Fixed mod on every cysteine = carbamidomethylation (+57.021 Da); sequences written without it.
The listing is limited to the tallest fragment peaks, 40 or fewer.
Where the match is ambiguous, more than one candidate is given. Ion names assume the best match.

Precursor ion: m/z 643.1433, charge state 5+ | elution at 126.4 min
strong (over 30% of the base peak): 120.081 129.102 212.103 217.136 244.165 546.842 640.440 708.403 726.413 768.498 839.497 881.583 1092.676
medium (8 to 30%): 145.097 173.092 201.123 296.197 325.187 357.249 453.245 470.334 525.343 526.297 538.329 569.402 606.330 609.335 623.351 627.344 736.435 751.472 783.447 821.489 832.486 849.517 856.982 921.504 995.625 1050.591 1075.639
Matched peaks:
y10++	606.330
y13++ +LQL	783.447
y14++ +F	856.982
y15++ +E	921.504
y1-H2O	129.102
a2	217.136
imm. F	120.081
Candidates:
1. MIDPVKEAAATATAEFLQLHLESVEELKK (confidence 60%)
Neutral mass: 3210.680 Da

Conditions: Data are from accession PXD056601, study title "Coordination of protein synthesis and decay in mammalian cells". The sample derives from Mus musculus. The study asks how changes in global protein synthesis rates alter protein degradation and dilution rates in mammalian cells. It combines live-cell imaging and modelling with label-free proteomics of mouse fibroblasts (NIH/3T3) and mouse embryonic stem cells (CGR8) treated with cycloheximide or DMSO vehicle. The peptides come from proteins digested with trypsin. These are HCD spectra acquired on Orbitrap Exploris 480.